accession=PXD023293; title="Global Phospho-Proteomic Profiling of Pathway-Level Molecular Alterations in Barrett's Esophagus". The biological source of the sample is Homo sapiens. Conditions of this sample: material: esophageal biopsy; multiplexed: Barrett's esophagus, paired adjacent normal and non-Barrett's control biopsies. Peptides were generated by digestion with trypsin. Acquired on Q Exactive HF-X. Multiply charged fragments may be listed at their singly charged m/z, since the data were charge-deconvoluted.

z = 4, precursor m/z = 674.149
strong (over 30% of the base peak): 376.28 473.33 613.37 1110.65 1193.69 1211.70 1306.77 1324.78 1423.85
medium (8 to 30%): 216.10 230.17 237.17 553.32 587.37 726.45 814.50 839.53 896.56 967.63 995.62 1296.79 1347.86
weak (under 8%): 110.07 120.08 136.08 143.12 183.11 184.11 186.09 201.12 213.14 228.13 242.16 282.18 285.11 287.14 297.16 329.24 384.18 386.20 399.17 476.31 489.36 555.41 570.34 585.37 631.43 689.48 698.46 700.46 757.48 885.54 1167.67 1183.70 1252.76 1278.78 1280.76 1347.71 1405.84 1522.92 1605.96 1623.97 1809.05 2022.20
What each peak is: 376.28 -> y1+ +K(tmt), 473.33 -> y2+ +P, 237.17 -> y2++, 587.37 -> y3+ +N, 700.46 -> y4+ +L, 757.48 -> y5+ +G, 814.50 -> y6+ +G, 885.54 -> y7+ +A, 329.24 -> b1+ +(tmt)-V, 476.31 -> b2+ +F, 613.37 -> b3+ +H, 726.45 -> b4+ +L, 839.53 -> b5+ +L, 896.56 -> b6+ +G, 995.62 -> b7+ +V, 1110.65 -> b8+ +D, 1211.70 -> b9+ +T, 1324.78 -> b10+ +L, 1423.85 -> b11+ +V, 1522.92 -> b12+ +V, 1623.97 -> b13+ +T, 1809.05 -> b15+ +NA, 570.34 -> y3-NH3+, 1193.69 -> b9-H2O+, 1306.77 -> b10-H2O+, 1405.84 -> b11-H2O+, 1605.96 -> b13-H2O+, 585.37 -> a3+, 698.46 -> a4+, 967.63 -> a7+, 1183.70 -> a9+, 1296.79 -> a10+, 183.11 -> internal VT-H2O, 186.09 -> internal NA, 201.12 -> internal VT, 216.10 -> internal TN, 228.13 -> internal LN, 287.14 -> internal TNA, 386.20 -> internal VTNA, 110.07 -> imm H, 120.08 -> imm F, 230.17 -> intact tag
Interpretation: (tmt)-VFHLLGVDTLVVTNAAGGLNPK(tmt) - 0.99
Molecular formula: C118[13C]8H207N29[15N]2O33; Explained intensity: 90%; Backbone bonds with an ion: 20 of 21; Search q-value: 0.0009